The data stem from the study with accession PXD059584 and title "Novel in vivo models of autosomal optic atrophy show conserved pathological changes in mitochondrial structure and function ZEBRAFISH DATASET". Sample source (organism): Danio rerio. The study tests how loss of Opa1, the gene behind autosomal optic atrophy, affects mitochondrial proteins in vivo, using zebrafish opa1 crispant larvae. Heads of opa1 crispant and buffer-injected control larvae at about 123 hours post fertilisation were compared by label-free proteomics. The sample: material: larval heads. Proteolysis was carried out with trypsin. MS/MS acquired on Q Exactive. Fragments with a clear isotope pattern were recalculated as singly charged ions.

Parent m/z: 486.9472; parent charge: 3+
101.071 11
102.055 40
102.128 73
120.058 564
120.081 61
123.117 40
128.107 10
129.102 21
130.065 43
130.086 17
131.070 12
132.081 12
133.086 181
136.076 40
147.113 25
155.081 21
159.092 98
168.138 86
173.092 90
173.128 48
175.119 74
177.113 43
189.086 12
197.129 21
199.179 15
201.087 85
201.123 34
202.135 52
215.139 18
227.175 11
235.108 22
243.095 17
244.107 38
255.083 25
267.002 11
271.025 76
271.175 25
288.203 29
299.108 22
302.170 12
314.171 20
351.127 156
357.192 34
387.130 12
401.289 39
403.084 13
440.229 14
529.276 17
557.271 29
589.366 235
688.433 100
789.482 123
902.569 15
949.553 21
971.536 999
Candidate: AELGWITVTSILR
Probability correct: 99%
Modified residues: none; Chemical formula: C67H111N17O19; Monoisotopic mass: 1457.8242 Da; Precursor error: -3.0 ppm; Intensity explained: 32%; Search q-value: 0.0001; From protein: Titin isoform X1 (ttn.2, A0AC58GHF7); Residues: 13539-13551; Taxon: Danio rerio; Neutral mass: 1457.820 Da
Annotated peaks: 102.055 imm E, 159.092 imm W, 173.092 a2, 173.128 internal TV-CO, 175.119 y1, 189.086 internal TS, 197.129 internal IT-H2O, 199.179 internal IL-CO, 201.087 b2, 201.123 internal TV, 215.139 internal IT, 227.175 internal IL, 244.107 internal GW, 271.175 y2-NH3, 288.203 y2, 302.170 internal TVT, 314.171 b3, 357.192 internal LGW, 401.289 y3, 529.276 a5, 557.271 b5, 589.366 y5, 688.433 y6, 789.482 y7, 902.569 y8